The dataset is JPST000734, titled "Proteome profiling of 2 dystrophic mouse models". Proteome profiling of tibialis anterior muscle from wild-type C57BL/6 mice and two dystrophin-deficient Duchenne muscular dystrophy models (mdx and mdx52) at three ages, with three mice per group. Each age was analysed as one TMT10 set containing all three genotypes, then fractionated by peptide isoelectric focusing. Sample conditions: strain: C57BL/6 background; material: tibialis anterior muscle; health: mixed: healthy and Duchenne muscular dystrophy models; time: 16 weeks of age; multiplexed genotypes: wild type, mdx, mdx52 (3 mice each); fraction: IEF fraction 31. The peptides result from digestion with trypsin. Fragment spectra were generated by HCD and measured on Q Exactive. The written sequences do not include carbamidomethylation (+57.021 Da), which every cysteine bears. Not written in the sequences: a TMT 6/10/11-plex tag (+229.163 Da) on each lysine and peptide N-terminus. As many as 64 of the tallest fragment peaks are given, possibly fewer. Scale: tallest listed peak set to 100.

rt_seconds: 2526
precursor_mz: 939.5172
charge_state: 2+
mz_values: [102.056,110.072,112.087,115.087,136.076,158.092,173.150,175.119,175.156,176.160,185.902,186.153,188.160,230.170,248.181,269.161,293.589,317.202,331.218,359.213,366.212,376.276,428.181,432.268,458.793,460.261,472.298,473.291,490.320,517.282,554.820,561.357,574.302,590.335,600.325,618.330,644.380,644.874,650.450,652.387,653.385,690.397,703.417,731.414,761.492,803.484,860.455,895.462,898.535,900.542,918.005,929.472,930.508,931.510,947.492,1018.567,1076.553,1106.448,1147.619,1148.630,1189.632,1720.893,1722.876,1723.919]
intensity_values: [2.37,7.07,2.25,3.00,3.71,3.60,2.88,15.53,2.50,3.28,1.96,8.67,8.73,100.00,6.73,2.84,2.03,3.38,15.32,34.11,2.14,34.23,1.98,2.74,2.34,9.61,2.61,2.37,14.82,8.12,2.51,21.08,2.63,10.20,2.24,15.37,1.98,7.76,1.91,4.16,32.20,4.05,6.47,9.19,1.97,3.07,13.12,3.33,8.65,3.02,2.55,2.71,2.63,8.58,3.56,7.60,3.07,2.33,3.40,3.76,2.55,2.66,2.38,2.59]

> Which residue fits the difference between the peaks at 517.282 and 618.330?
That is a gap of 101.048, so it matches threonine (T) (residue mass 101.048).

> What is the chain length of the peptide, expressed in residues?
13 residues.

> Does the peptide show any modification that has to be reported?
No reportable modification.

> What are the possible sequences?
ETGTLESQLEANK 99%

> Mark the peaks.
102.056 is imm E; 230.170 is whole tag; 331.218 is a1+; 359.213 is b1+; 376.276 is y1+; 432.268 is a2+; 460.261 is b2+; 473.291 is y2-NH3+; 490.320 is y2+; 517.282 is b3+; 561.357 is y3+; 590.335 is a4+; 600.325 is b4-H2O+; 618.330 is b4+; 690.397 is y4+; 703.417 is a5+; 731.414 is b5+; 803.484 is y5+; 860.455 is b6+; 929.472 is b7-H2O+; 930.508 is prec-H2O++; 947.492 is b7+; 1018.567 is y7+; 1147.619 is y8+; 1148.630 is y8+ isotope

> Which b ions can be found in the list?
b1, b2, b3, b4, b5, b6 and b7.

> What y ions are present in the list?
y1, y2, y3, y4, y5, y7 and y8.